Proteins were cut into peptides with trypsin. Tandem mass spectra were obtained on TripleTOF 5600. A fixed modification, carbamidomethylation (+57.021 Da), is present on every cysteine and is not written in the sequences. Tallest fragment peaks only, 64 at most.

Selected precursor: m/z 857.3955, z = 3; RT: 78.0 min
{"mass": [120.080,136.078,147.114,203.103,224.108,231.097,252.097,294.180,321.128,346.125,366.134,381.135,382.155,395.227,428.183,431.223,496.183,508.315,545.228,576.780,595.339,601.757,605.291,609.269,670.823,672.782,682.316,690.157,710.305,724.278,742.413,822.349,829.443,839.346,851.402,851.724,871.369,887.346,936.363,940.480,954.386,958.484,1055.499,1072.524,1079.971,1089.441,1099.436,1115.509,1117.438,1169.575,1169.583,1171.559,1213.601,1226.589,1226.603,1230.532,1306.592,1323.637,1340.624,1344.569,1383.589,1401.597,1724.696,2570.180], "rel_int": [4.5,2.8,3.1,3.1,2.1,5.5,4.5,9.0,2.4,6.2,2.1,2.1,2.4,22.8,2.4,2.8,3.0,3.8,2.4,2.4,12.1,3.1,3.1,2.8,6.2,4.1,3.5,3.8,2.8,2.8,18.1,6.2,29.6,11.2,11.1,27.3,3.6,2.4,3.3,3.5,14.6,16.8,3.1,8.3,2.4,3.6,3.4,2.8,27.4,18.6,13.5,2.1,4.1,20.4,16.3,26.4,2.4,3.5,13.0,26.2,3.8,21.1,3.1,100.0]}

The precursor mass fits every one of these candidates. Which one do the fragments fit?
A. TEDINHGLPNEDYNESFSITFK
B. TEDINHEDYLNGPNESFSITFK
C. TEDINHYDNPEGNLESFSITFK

B
Matched ions (b and y): 13 for A, 24 for B and 12 for C.

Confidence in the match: 99%
Fragment ions: {"F immonium": 120.080, "Y immonium": 136.078, "y1": 147.114, "a2": 203.103, "b2": 231.097, "y2": 294.180, "b3": 346.125, "y3": 395.227, "y4": 508.315, "y10-17^2+": 576.780, "y5": 595.339, "y11-17^2+": 605.291, "y12^2+": 670.823, "b11^2+": 672.782, "a6": 682.316, "b6": 710.305, "y6": 742.413, "y7": 829.443, "b7": 839.346, "precursor-18^3+": 851.402, "precursor-17^3+": 851.724, "b15^2+": 871.369, "b8-18": 936.363, "y8-18": 940.480, "b8": 954.386, "y8": 958.484, "y9-17": 1055.499, "y9": 1072.524, "b19-17^2+": 1079.971, "a9": 1089.441, "b9-18": 1099.436, "b9": 1117.438, "y10": 1169.583, "y11": 1226.603, "b10": 1230.532, "y12-17": 1323.637, "y12": 1340.624, "b11": 1344.569, "b12-18": 1383.589, "b12": 1401.597, "b15-17": 1724.696}